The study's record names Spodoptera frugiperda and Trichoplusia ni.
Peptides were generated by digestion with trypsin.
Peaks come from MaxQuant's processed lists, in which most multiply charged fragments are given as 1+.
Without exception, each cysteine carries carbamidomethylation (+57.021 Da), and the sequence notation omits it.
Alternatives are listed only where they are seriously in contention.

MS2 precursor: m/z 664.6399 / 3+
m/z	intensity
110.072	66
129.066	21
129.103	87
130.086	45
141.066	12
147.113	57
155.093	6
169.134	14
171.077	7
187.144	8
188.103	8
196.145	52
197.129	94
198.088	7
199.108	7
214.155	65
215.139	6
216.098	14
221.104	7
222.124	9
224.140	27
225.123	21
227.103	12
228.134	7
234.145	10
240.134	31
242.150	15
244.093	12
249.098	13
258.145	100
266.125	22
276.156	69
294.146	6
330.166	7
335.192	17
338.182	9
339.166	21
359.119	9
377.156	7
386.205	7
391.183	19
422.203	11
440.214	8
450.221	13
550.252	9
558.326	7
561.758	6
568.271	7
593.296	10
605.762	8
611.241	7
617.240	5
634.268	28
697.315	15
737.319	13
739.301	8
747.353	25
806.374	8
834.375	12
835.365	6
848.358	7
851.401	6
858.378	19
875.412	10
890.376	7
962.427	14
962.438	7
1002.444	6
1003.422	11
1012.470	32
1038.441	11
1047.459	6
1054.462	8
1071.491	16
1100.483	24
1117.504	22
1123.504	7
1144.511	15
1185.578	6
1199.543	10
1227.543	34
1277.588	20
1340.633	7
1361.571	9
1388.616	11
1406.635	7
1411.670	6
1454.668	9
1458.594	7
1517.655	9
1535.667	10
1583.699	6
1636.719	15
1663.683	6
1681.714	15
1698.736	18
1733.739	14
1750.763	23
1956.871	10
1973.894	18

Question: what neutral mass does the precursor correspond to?
Multiplying (m/z − 1.00728) by 3 gives a neutral mass of 1990.898 Da.

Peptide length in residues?
Its length is 16 residues.

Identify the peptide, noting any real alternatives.
QLNTEEHQHQINEDEK (99%)

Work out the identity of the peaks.
110.072 [immonium H], 129.103 [y1-H2O], 130.086 [y1-NH3], 147.113 [y1], 188.103 [internal-NT-CO], 198.088 [internal-NT-H2O], 214.155 [a2], 216.098 [internal-NT], 224.140 [b2-H2O], 225.123 [b2-NH3], 228.134 [internal-LN], 242.150 [b2], 244.093 [internal-NE], 258.145 [y2-H2O], 266.125 [internal-HQ], 276.156 [y2], 338.182 [b3-H2O], 339.166 [b3-NH3], 359.119 [internal-NED], 391.183 [y3], 440.214 [b4-NH3], 550.252 [b9-H2O^2], 561.758 [y9-H2O^2], 568.271 [b5-H2O], 617.240 [y5-NH3], 634.268 [y5], 697.315 [b6-H2O], 747.353 [y6], 834.375 [b7-H2O], 835.365 [b7-NH3], 858.378 [y7-NH3], 875.412 [y7], 962.438 [b8-H2O], 1012.470 [y8], 1100.483 [b9-NH3], 1117.504 [b9], 1123.504 [y9-NH3], 1227.543 [b10-H2O], 1277.588 [y10], 1340.633 [b11-H2O], 1388.616 [y11-H2O], 1406.635 [y11], 1454.668 [b12-H2O], 1517.655 [y12-H2O], 1535.667 [y12], 1636.719 [y13], 1698.736 [b14-H2O], 1733.739 [y14-NH3], 1750.763 [y14]

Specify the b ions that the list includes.
b2 and b9.

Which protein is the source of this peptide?
DNA repair protein RAD50 (LOC118268905, A0A9R0E989, Spodoptera frugiperda), residues 495 to 510.

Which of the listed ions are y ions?
y1, y2, y3, y5, y6, y7, y8, y10, y11, y12, y13 and y14.